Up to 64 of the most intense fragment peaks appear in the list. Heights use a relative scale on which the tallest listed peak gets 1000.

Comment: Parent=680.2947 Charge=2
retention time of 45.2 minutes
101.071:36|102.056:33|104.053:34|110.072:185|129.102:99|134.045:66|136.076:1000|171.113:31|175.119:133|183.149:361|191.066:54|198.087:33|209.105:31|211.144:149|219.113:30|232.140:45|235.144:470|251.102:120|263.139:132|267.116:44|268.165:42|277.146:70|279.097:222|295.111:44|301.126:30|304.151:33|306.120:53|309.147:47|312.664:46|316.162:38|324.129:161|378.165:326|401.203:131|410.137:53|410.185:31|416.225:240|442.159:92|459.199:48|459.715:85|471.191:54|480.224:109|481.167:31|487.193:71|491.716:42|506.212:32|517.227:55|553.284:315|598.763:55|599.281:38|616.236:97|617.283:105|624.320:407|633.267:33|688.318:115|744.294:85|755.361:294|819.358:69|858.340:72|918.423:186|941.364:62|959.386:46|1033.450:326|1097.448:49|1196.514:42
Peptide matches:
  VYDYMAHGTM[Oxidation]R (very likely, 95%)
Mods: oxidation on M10 | Explained intensity: 65% | Backbone bonds with an ion: 7 of 10 | Precursor neutral mass: 1358.575 Da | Peptide ends: one end was not made by the enzyme | Residues whose order the peaks leave open: V1-Y2, G8-M10
Fragment assignments:
imm(M)	104.053
imm(H)	110.072
imm(Y)	136.076
y1	175.119
a2	235.144
b2	263.139
y5-64^2	277.146
y5^2	309.147
b3	378.165
internal DYM	410.137
y7^2	410.185
y4-64	416.225
internal YDY	442.159
y8-64^2	459.715
y4	480.224
y8^2	491.716
y5-64	553.284
y5-18	599.281
y5	617.283
y6-64	624.320
y6	688.318
y7-64	755.361
y7	819.358
y8-64	918.423
y9-64	1033.450
y9	1097.448
y10-64	1196.514

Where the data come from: Derived from Arabidopsis thaliana. Experimental condition: genotype: FER-GFP transgenic; treatment: FER-GFP pull-down. Protein cleavage by trypsin. Instrument: Q Exactive Plus (fragmentation by HCD).